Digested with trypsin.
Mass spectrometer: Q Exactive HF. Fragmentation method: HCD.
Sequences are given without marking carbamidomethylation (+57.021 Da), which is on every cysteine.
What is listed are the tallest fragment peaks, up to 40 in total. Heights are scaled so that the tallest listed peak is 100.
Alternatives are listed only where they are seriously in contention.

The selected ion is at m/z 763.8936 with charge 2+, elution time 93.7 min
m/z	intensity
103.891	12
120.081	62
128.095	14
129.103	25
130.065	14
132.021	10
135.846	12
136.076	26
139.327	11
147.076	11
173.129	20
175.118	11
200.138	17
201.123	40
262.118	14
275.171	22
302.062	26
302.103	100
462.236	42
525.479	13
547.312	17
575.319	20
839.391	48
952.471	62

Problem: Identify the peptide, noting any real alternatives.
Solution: LSFNILGQDYTKQ - 99%

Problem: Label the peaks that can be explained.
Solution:
147.08 → y1 +Q
275.17 → y2 +K
839.39 → y7
952.47 → y8 +L
201.12 → b2 +LS
462.24 → b4 +FN
575.32 → b5 +I
173.13 → a2
262.12 → int. FN
120.08 → imm. F
136.08 → imm. Y

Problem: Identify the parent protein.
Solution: Solute-binding protein family 3/N-terminal domain-containing protein (BSQ49_02325, A0A3S6QMG3, Liquorilactobacillus hordei), residues 239 to 251.